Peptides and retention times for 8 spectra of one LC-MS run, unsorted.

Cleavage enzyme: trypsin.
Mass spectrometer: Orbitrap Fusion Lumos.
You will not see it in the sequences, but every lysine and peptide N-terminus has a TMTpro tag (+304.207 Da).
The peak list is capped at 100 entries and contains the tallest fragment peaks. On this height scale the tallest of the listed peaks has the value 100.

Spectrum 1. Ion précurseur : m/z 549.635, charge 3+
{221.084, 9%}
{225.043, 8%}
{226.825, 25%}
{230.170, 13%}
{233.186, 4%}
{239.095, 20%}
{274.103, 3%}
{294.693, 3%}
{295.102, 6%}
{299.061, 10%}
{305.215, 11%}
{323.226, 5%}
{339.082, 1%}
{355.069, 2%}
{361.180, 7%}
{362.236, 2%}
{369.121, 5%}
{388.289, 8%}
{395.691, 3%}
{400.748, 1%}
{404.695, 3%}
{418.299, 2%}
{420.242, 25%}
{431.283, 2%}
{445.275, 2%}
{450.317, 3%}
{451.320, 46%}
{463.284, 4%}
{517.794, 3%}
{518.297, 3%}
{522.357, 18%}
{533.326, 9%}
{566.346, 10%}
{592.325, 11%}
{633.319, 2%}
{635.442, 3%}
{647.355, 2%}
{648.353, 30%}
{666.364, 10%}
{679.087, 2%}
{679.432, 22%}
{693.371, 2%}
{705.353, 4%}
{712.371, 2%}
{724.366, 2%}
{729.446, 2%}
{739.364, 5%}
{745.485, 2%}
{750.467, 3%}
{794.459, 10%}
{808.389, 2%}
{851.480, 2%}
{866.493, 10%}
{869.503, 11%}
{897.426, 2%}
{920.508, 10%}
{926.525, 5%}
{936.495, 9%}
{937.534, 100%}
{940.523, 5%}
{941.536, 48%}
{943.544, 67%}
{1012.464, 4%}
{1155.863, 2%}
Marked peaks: 451.32: y1+ | 522.36: y2+ | 592.33: b3+ | 305.22: tag ion | 739.36: b4+ | 1012.46: b7+ | 463.28: b2+ | 750.47: y4+ | 635.44: y3+ | 445.28: b2-H2O+ | 897.43: b6+ | 808.39: b5-H2O+ | 362.24: b1+
Ranking:
  GTEM(+15.99)SADIAK (confidence 99%)
Recorded at 43.9 min

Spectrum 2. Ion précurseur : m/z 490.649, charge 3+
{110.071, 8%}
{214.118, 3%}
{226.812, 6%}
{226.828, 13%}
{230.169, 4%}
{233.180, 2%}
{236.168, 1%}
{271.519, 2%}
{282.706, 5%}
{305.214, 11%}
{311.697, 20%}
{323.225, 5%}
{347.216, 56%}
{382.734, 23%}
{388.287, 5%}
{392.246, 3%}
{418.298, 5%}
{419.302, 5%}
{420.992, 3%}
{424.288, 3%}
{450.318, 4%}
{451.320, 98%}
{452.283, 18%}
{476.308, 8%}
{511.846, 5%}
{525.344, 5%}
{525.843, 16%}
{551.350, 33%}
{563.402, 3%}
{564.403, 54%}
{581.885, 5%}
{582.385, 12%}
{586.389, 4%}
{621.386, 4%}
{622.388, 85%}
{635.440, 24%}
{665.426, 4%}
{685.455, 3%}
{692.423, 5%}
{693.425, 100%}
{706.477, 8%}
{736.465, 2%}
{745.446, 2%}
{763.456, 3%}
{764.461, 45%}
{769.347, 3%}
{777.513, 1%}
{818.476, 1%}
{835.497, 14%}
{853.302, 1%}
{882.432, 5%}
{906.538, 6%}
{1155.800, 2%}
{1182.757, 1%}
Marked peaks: 693.43: b4+ | 451.32: y1+ | 622.39: b3+ | 564.40: y2+ | 764.46: b5+ | 551.35: b2+ | 635.44: y3+ | 452.28: b1+ | 835.50: b6+ | 305.21: tag ion | 706.48: y4+ | 906.54: b7+ | 282.71: y2++ | 665.43: a4+ | 424.29: a1+ | 214.12: AAA internal | 736.47: a5+ | 777.51: y5+
Ranking:
  FVAAAAALK (confidence 99%)
Recorded at 76.3 min

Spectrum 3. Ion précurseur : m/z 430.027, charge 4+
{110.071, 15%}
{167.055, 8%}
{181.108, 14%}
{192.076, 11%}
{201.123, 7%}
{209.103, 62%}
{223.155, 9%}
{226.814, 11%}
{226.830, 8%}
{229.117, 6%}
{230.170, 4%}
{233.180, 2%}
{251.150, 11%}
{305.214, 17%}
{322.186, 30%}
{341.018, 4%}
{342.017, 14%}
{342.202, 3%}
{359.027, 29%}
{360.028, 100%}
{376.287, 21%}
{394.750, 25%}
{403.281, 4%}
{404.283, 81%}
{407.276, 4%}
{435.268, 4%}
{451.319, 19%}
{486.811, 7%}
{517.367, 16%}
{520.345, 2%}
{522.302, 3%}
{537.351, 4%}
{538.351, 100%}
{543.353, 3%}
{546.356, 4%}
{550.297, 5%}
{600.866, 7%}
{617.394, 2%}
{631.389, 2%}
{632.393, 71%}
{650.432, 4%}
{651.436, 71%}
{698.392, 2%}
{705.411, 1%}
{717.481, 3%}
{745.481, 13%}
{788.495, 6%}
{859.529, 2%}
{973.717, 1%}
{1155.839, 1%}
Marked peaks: 538.35: y2+ | 404.28: b1+ | 651.44: y3+ | 632.39: b3+ | 209.10: AH internal | 322.19: IAH internal | 394.75: y4++ | 376.29: a1+ | 451.32: y1+ | 305.21: tag ion | 517.37: b2+ | 110.07: imm. H | 181.11: AH-CO internal | 745.48: b4+ | 251.15: HI internal | 223.16: HI-CO internal | 486.81: y6++ | 600.87: y8++ | 201.12: IS internal | 229.12: LD internal | 788.50: y4+ | 435.27: LIAH internal | 342.20: LDL internal | 543.35: y7++ | 717.48: a4+ | 520.35: y2-H2O+ | 859.53: y5+
Ranking:
  VLDLIAHISK (confidence 99%)
Recorded at 88.1 min

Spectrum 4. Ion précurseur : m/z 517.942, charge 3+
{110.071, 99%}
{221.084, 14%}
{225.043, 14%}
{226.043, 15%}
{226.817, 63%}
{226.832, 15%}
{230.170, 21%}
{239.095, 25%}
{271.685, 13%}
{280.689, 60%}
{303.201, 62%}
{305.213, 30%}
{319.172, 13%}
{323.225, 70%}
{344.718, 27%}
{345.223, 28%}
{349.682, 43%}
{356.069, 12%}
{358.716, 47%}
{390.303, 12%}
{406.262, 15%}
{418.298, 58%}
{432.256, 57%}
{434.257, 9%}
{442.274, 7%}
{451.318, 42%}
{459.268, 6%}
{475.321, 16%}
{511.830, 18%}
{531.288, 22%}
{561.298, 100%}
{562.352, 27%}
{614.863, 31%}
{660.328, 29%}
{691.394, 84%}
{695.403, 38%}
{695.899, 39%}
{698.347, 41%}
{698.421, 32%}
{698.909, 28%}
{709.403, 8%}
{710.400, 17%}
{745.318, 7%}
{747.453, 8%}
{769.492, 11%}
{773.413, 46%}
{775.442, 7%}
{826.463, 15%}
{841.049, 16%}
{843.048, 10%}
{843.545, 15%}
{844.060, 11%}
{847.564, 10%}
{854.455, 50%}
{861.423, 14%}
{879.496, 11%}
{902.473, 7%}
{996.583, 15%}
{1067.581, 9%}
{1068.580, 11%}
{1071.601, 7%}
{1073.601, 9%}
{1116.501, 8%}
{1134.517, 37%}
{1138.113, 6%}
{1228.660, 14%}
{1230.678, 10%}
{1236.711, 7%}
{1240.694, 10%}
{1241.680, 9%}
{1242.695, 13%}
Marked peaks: 561.30: y5+ | 110.07: imm. H | 691.39: b4+ | 418.30: b1+ | 432.26: y4+ | 854.46: b5+ | 349.68: y6++ | 1134.52: y10+ | 305.21: tag ion | 562.35: b3+ | 475.32: b2+ | 826.46: a5+ | 861.42: y7+ | 319.17: y3+ | 390.30: a1+ | 1116.50: y10-H2O+
Ranking:
  IGSEYHELSGR (confidence 99%)
Recorded at 49.0 min

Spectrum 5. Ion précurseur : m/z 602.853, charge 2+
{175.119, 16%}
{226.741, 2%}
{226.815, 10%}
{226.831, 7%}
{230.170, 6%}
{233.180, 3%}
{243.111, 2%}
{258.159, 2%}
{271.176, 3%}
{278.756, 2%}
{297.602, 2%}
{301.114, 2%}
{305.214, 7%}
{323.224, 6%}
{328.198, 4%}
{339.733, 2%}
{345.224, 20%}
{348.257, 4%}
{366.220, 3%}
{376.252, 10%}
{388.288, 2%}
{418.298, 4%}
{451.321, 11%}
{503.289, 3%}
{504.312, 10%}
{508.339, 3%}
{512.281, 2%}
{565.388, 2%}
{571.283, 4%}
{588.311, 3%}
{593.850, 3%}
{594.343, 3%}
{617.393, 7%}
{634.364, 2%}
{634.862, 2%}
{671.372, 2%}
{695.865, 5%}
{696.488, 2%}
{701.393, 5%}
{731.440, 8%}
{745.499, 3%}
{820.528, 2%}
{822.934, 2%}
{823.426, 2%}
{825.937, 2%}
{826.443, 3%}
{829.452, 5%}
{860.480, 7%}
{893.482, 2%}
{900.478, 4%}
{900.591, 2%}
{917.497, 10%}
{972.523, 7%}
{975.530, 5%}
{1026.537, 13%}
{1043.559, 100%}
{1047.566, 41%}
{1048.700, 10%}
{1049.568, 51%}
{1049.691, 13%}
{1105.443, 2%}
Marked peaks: 345.22: y3+ | 175.12: y1+ | 917.50: b6+ | 504.31: b2+ | 376.25: b1+ | 731.44: b4+ | 617.39: b3+ | 860.48: b5+ | 305.21: tag ion | 829.45: y7+ | 701.39: y6+ | 900.48: b6-NH3+ | 348.26: a1+ | 328.20: y3-NH3+ | 571.28: y5-NH3+ | 594.34: p-NH3++ | 593.85: p-H2O++ | 588.31: y5+ | 271.18: y2-NH3+ | 301.11: NEG internal
Ranking:
  AQLNEGLR (confidence 99%)
Recorded at 44.4 min

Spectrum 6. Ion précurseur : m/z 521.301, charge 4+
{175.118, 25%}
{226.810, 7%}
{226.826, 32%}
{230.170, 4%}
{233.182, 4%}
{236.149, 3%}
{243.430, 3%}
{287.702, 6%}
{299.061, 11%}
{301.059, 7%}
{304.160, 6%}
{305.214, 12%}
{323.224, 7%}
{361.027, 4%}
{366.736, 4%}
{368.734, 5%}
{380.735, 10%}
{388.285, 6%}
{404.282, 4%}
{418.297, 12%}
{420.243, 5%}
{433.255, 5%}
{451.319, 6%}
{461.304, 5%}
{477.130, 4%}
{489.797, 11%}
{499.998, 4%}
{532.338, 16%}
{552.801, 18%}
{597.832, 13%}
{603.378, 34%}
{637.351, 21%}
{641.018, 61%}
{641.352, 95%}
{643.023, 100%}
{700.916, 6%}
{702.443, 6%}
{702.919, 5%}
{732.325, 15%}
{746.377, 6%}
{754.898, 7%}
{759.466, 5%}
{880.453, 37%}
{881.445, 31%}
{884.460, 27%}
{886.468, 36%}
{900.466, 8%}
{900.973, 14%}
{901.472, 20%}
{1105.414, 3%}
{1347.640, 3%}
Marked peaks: 175.12: y1+ | 552.80: b7++ | 597.83: y7++ | 418.30: b1+ | 305.21: tag ion | 489.80: y5++ | 380.74: b4++ | 754.90: y10++ | 746.38: y10-NH3++ | 287.70: b2++ | 304.16: y2+ | 368.73: y3++ | 433.26: y4++
Ranking:
  IRGEQSELEKER (confidence 99%)
Probably mixed in: VGAAVGAGAGNEER (3+, m/z 521.28): 461.30: b2+ | 532.34: b3+ | 603.38: b4+ | 702.44: b5+ | 732.33: y7+ | 759.47: b6+
Recorded at 41.1 min

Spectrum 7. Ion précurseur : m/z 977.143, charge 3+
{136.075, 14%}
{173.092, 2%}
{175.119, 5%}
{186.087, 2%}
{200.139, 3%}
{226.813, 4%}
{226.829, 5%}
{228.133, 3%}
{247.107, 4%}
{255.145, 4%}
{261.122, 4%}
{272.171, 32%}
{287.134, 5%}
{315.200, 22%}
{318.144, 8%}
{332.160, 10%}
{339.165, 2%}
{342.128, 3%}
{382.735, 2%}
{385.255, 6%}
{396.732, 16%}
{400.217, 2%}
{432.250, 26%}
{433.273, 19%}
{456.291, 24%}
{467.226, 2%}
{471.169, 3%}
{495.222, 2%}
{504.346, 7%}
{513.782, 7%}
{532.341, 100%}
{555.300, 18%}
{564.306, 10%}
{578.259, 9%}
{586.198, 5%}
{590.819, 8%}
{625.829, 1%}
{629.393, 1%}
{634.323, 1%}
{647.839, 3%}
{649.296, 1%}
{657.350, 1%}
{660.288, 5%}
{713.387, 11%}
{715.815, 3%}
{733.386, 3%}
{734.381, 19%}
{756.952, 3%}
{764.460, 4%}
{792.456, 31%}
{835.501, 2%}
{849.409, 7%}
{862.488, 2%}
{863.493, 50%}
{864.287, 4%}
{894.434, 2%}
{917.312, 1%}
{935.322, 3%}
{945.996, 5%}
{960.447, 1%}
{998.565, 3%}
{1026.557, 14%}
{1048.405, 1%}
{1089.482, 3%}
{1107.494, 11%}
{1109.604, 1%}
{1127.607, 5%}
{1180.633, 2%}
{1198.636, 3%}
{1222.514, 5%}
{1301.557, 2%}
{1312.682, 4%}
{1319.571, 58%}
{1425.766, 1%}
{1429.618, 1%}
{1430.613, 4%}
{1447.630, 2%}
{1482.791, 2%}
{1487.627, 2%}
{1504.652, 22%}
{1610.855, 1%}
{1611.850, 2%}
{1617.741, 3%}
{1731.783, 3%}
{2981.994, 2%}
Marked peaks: 532.34: b3+ | 1319.57: y11+ | 863.49: b6+ | 272.17: y2+ | 792.46: b5+ | 456.29: y4+ | 1504.65: y13+ | 734.38: y6+ | 433.27: b2+ | 1026.56: b7+ | 136.08: imm. Y | 1107.49: y9+ | 332.16: PYA internal | 849.41: y7+ | 504.35: a3+ | 385.26: y3+ | 586.20: PDEED internal | 1222.51: y10+ | 660.29: y11++ | 287.13: TAN internal | 1127.61: b8+ | 175.12: y1+ | 255.15: y2-NH3+ | 261.12: PY internal | 764.46: a5+ | 1430.61: y12-NH3+ | 1312.68: b10+ | 471.17: PDEE internal | 1731.78: y15+ | 342.13: PDE internal | 228.13: NL internal | 200.14: NL-CO internal | 1617.74: y14+ | 1198.64: b9+ | 998.57: a7+ | 1089.48: y9-H2O+ | 1447.63: y12+ | 186.09: AN internal | 495.22: PYAY internal | 1487.63: y13-NH3+ | 835.50: a6+ | 400.22: TANL internal | 1611.85: b13+ isotope | 1180.63: b9-H2O+ | 1482.79: b12+ | 1301.56: y11-H2O+ | 173.09: TA internal | 629.39: b4+ | 1610.86: b13+ | 1429.62: y12-H2O+ | 1425.77: b11+ | 960.45: y8-H2O+
Ranking:
  GAVPYAYTANLGQPDEEDYDAIPR (confidence 99%)
Recorded at 73.5 min

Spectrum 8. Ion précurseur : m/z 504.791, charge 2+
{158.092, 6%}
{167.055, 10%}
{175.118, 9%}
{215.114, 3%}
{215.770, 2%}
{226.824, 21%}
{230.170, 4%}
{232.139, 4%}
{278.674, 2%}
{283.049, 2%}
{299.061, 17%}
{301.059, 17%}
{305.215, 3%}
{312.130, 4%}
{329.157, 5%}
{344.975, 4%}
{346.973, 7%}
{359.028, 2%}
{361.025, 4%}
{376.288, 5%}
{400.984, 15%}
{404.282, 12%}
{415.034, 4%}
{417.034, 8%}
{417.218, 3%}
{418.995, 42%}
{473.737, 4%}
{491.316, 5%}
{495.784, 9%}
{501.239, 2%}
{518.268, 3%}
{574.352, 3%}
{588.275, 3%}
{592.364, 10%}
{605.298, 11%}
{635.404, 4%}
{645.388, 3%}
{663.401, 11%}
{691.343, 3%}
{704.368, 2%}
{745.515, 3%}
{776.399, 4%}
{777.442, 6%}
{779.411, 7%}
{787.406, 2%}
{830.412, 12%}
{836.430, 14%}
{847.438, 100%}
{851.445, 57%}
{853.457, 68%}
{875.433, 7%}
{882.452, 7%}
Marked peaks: 404.28: b1+ | 663.40: b4+ | 605.30: y6+ | 592.36: b3+ | 495.78: p-H2O++ | 175.12: y1+ | 777.44: b5+ | 158.09: y1-NH3+ | 329.16: y3-NH3+ | 376.29: a1+ | 491.32: b2+ | 635.40: a4+ | 232.14: y2+ | 215.11: y2-NH3+ | 417.22: y4+ | 574.35: b3-H2O+ | 305.22: tag ion | 588.28: y6-NH3+ | 645.39: b4-H2O+ | 518.27: y5+ | 501.24: y5-NH3+
Ranking:
  VSTANGR (confidence 99%)
Recorded at 25.6 min